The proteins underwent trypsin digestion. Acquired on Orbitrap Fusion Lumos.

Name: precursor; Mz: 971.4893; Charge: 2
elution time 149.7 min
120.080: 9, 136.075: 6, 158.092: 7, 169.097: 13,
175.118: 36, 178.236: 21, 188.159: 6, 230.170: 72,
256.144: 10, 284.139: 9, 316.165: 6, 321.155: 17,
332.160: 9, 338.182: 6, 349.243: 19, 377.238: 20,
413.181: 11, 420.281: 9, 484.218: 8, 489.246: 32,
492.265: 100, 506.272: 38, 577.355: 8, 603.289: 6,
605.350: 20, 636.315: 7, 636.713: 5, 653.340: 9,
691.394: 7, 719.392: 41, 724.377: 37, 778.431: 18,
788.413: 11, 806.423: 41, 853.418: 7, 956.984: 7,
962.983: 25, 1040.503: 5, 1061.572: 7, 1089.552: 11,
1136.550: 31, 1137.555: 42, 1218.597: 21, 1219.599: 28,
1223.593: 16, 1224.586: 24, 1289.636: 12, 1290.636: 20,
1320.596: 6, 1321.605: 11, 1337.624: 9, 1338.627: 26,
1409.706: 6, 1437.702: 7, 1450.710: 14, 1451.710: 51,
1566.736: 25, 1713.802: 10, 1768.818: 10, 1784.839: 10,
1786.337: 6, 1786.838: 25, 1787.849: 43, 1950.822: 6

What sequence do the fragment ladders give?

Precursor m/z = 971.4893, charge = 2+, neutral mass = 1940.964 Da.

y series, C-terminal residue first, counted from water plus a proton (19.018):
y1 175.118: +156.100 = R
y2 338.182: +163.064 = Y
y4 506.272: +168.090 = a gap (could be A + P, in either order)
y5 653.340: +147.068 = F
y6 724.377: +71.037 = A
y7 853.418: +129.041 = E
y9 1136.550: +283.132 = a gap (could be P + W, in either order)
y10 1223.593: +87.043 = S
y11 1337.624: +114.031 = N
y12 1450.710: +113.086 = L/I
Remaining mass between the last y ion and MH+: 491.26 = a gap (could be D + F, or M + M, after taking off the terminal +229.16, in either order)

b series, reading in from the N-terminus, initial value a proton (1.007):
b1 377.238: +376.231 = F with the terminal +229.16
b2 492.265: +115.027 = D
b3 605.350: +113.085 = L/I
b4 719.392: +114.042 = N
b5 806.423: +87.031 = S
b7 1089.552: +283.129 = a gap (could be P + W, in either order)
b8 1218.597: +129.045 = E
b9 1289.636: +71.039 = A

What the steps support is (tmt)-FDLNS(283.129 Da)EAF(168.090 Da)YR; they leave the rest open. L stands for leucine or isoleucine, which have the same mass.

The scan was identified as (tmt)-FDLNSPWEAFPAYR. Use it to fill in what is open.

283.129 = PW (calculated 283.132)
168.090 = PA (calculated 168.090)
Whole peptide: calculated 1940.962 Da, measured 1940.964.

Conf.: 99%
Peak annotations:
mz,ion
120.08,immonium F
136.08,immonium Y
158.09,y1-NH3
169.10,internal PA
175.12,y1
230.17,whole tag
256.14,internal PW-CO
284.14,internal PW
316.17,internal AFP
321.16,y2-NH3
332.16,internal PAY
338.18,y2
349.24,a1
377.24,b1
413.18,internal PWE
484.22,internal PWEA
489.25,y4-NH3
492.27,b2
506.27,y4
577.36,a3
603.29,y10-H2O++
605.35,b3
636.32,y5-NH3
653.34,y5
691.39,a4
719.39,b4
724.38,y6
778.43,a5
788.41,b5-H2O
806.42,b5
853.42,y7
962.98,parent-NH3++
1089.55,b7
1136.55,y9
1137.56,y9 M+1
1218.60,b8
1219.60,b8 M+1
1223.59,y10
1289.64,b9
1320.60,y11-NH3
1337.62,y11
1450.71,y12